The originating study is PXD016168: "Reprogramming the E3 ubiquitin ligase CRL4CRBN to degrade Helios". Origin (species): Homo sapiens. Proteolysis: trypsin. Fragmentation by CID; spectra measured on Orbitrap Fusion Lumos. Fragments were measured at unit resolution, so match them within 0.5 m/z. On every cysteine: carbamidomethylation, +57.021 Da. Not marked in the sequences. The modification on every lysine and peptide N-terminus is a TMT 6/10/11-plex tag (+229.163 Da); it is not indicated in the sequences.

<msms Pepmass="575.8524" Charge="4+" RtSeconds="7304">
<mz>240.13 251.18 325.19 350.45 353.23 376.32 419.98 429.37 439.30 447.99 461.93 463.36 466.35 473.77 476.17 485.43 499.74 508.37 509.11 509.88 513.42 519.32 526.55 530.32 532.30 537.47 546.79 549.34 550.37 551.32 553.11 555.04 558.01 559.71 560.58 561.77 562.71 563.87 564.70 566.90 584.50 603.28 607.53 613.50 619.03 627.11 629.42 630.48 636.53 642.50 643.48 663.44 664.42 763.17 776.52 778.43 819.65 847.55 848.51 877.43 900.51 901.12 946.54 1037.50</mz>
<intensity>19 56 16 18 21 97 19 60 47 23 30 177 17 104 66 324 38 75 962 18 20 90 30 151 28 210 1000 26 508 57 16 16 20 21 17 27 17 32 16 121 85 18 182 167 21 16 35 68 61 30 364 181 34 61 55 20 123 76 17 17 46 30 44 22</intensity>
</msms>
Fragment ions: 376.32 y1, 463.36 y2, 550.37 y3, 663.44 y4, 776.52 y5, 847.55 y6, 508.37 y8^2+, 251.18 b2^2+, 526.55 b7^2+, 643.48 b9^2+, 485.43 b11^3+, 763.17 b12^2+, 509.11 b12^3+, 819.65 b13^2+, 546.79 b13^3+, 584.50 b14^3+, 613.50 b15^3+, 532.30 y3-H2O, 551.32 y3 isotope, 664.42 y4 isotope, 848.51 y6 isotope
Shortlist:
1. RDPLVQLPHPAALISSK [99%]
Intensity explained: 70%
Backbone bonds with an ion: 9 of 16
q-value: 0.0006
Source protein: TBC1 domain family member 25 (TBC1D25, Q3MII6)
Location: 521-537
Neutral mass: 2299.380 Da
Order taken from the database: R1-D2, P3-L7, P8-H9, P10-A11